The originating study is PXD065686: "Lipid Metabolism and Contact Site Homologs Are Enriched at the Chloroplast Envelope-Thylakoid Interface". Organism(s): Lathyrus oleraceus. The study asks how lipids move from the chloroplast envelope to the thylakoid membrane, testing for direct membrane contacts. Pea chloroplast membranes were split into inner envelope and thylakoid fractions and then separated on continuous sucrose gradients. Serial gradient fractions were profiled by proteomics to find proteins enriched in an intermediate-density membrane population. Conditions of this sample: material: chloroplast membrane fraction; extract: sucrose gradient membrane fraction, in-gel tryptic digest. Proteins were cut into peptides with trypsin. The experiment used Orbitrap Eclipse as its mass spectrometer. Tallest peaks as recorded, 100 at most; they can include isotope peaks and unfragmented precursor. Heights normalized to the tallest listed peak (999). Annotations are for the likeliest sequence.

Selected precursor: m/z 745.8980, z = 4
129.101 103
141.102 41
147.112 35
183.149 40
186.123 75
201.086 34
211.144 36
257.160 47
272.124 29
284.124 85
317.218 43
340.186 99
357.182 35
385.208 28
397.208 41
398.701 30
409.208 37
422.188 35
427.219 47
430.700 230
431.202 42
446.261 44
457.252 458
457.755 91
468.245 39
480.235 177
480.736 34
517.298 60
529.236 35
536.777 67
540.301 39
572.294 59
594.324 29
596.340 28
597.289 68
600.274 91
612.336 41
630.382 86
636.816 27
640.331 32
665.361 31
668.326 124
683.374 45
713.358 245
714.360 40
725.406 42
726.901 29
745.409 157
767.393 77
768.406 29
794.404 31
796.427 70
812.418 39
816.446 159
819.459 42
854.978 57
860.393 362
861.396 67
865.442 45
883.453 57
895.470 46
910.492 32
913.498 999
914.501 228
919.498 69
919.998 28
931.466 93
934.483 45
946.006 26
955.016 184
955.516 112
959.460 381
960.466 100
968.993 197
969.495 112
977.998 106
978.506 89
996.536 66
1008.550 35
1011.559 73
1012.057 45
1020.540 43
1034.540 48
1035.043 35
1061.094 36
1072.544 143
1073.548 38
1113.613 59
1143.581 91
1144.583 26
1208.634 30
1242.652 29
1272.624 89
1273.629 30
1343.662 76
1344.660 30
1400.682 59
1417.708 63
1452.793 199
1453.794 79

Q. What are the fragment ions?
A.
* 147.112 = y1
* 317.218 = y3
* 446.261 = y4
* 517.298 = y5
* 630.382 = y6
* 816.446 = y8
* 913.498 = y9
* 457.252 = y9²⁺
* 1113.613 = y11
* 1242.652 = y12
* 1452.793 = y14
* 726.901 = y14²⁺
* 819.459 = y16²⁺
* 854.978 = y17²⁺
* 919.498 = y18²⁺
* 955.016 = y19²⁺
* 1011.559 = y20²⁺
* 1061.094 = y21²⁺
* 529.236 = b4
* 600.274 = b5
* 713.358 = b6
* 357.182 = b6²⁺
* 860.393 = b7
* 430.700 = b7²⁺
* 959.460 = b8
* 480.235 = b8²⁺
* 1072.544 = b9
* 536.777 = b9²⁺
* 1143.581 = b10
* 572.294 = b10²⁺
* 1272.624 = b11
* 636.816 = b11²⁺
* 1343.662 = b12
* 1400.682 = b13
* 934.483 = b17²⁺
* 977.998 = b18²⁺
* 1034.540 = b19²⁺
* 129.101 = y1-H2O
* 910.492 = y18-H2O²⁺
* 946.006 = y19-H2O²⁺
* 422.188 = b7-NH3²⁺
* 1008.550 = b9-CH4SO
* 1208.634 = b11-CH4SO
* 968.993 = b18-H2O²⁺
* 931.466 = a8
* 183.149 = internal-PL-CO
* 186.123 = internal-GK
* 201.086 = internal-EA
* 211.144 = internal-PL
* 257.160 = internal-AGK
* 272.124 = internal-AEA
* 284.124 = internal-PAD
* 340.186 = internal-PLE
* 385.208 = internal-LAEA
* 397.208 = internal-LPAD
* 427.219 = internal-PLES
* 468.245 = internal-PADLA
* 540.301 = internal-PLESL
* 597.289 = internal-PADLAE
* 431.202 = b7²⁺ iso1
* 457.755 = y9²⁺ iso1
* 480.736 = b8²⁺ iso1
* 714.360 = b6 iso1
* 861.396 = b7 iso1
* 914.501 = y9 iso1
* 919.998 = y18²⁺ iso1
* 955.516 = y19²⁺ iso1
* 960.466 = b8 iso1
* 969.495 = b18-H2O²⁺ iso1
* 978.506 = b18²⁺ iso1
* 1012.057 = y20²⁺ iso1
* 1035.043 = b19²⁺ iso1
* 1073.548 = b9 iso1
* 1144.583 = b10 iso1
* 1273.629 = b11 iso1
* 1344.660 = b12 iso1
* 1453.794 = y14 iso1

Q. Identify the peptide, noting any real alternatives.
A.
1. NREEALM(ox)VLAEAGKPLESLPADLAEAVK (high, 99%)

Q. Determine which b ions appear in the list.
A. b4, b5, b6, b7, b8, b9, b10, b11, b12, b13, b17, b18 and b19.

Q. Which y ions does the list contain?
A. y1, y3, y4, y5, y6, y8, y9, y11, y12, y14, y16, y17, y18, y19, y20 and y21.